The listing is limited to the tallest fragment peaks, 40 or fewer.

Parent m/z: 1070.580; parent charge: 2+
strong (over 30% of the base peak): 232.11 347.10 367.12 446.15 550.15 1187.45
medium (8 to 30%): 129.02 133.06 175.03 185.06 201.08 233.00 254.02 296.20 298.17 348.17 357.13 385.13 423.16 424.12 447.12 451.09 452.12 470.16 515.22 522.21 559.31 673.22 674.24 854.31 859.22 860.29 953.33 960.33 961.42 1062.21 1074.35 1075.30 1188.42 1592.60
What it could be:
- LALSLGGDQVLNTWNLVNGR 0.90
PTMs: none | Molecular formula: C94H154N28O29 | Calculated monoisotopic mass: 2139.1437 Da | Backbone bonds with an ion: 5 of 19 | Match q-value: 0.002 | Protein: LD30439p (Dmel\CG12608, Q9VXW3) | Neutral mass: 2139.145 Da
Identified fragments:
y(2)	232.11
b(4)-H2O	367.12
b(2)	185.06
b(4)	385.13
b(3)	298.17
a(5)	470.16
a(4)	357.13
y(1)	175.03

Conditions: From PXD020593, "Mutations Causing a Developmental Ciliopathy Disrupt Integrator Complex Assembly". Organisms in this study: Drosophila melanogaster and Homo sapiens. Conditions of this sample: strain: S2. Digestion protease: trypsin. For these measurements the instrument was Orbitrap Fusion. Fragment m/z values are accurate only to about 0.5.